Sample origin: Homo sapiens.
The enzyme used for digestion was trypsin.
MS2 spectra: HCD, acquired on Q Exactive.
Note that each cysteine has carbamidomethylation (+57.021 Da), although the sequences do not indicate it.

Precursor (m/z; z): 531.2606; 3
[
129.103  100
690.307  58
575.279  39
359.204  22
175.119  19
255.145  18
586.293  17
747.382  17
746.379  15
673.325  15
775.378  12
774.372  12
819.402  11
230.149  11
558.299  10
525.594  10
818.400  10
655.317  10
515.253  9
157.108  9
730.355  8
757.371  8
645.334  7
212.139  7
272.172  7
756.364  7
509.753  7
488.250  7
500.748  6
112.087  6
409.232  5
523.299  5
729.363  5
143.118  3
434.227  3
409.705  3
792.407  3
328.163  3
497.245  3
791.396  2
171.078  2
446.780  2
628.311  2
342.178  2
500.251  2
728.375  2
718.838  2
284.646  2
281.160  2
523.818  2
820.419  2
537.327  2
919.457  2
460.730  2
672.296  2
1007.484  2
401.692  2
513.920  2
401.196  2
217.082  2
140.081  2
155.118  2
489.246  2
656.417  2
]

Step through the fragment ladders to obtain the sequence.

Precursor record: m/z 531.2606 | charge 3+ | neutral mass 1590.760 Da.

Stepping through the y ions from the C-terminus, beginning from water plus a proton (19.018):
y1 175.119: +156.101 = R
y2 272.172: +97.053 = P
y3 359.204: +87.032 = S
y4 488.250: +129.046 = E
y5 575.279: +87.029 = S
y6 690.307: +115.028 = D
y7 818.400: +128.093 = K
y8 919.457: +101.057 = T
Gap from the last y ion to MH+: 672.31 = an unread stretch

b series (read from the N-terminus; start 1.007, a proton):
b? 515.253: +514.246 = an unread stretch
b? 586.293: +71.040 = A
b? 673.325: +87.032 = S
b? 774.372: +101.047 = T

That gives [514.246 Da]ASTKDSESPR; these steps do not settle the rest.

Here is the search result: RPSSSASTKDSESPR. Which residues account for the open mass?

RPSSS weighs 514.250, for the gap of 514.246.
Peptide mass: 1590.760 Da (calculated).

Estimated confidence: firm
Peak labels: {"112.09": "imm(R-NH3)", "157.11": "y(1)-H2O", "175.12": "y(1)", "212.14": "internal-TK-H2O", "217.08": "internal-SE", "230.15": "internal-TK", "255.15": "y(2)-NH3", "272.17": "y(2)", "284.65": "b(6)-H2O++", "328.16": "b(7)-H2O++", "342.18": "y(3)-NH3", "359.20": "y(3)", "401.20": "y(7)-NH3++", "409.71": "y(7)++", "488.25": "y(4)", "497.25": "b(5)-H2O", "500.25": "b(10)-H2O++", "515.25": "b(5)", "525.59": "precursor-NH3+++", "558.30": "a(6)", "575.28": "y(5)", "586.29": "b(6)", "645.33": "a(7)", "655.32": "b(7)-H2O", "672.30": "y(6)-H2O", "673.33": "b(7)", "690.31": "y(6)", "746.38": "a(8)", "756.36": "b(8)-H2O", "774.37": "b(8)", "775.38": "b(8) isotope", "818.40": "y(7)", "919.46": "y(8)"}